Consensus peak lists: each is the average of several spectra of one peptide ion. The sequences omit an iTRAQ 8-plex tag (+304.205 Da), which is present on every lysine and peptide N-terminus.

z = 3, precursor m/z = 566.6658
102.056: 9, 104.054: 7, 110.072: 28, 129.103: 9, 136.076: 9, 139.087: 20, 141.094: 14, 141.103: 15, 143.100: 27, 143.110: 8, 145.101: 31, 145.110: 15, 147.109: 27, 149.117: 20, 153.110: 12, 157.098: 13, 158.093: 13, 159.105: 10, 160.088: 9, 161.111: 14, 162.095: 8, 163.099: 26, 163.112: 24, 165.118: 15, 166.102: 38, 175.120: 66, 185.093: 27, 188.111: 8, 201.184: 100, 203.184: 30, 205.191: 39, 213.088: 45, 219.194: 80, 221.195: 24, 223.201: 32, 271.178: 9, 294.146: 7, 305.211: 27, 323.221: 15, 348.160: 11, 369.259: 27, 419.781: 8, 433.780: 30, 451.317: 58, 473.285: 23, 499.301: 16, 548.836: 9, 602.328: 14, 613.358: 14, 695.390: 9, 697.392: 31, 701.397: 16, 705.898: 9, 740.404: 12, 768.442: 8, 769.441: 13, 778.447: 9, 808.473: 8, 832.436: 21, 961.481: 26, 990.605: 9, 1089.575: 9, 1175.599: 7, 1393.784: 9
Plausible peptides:
1) KEMVEANLR - secure
Molecular formula: C59[13C]14H128N20[15N]2O21S; Taxon: Escherichia coli; Stretches of unproven order: A6-N7
Fragment annotation: {"E immonium": 102.056, "M immonium": 104.054, "y1-NH3": 158.093, "y1": 175.120, "y2-NH3": 271.178, "tag ion": 305.211, "b1++": 369.259, "b2++": 433.780, "y4": 473.285, "b3++": 499.301, "b4++": 548.836, "y5": 602.328, "b5++": 613.358, "b7-NH3++": 697.392, "y6": 701.397, "b7++": 705.898, "y7": 832.436, "y8": 961.481}

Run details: Species: Escherichia coli. Fragmentation: HCD.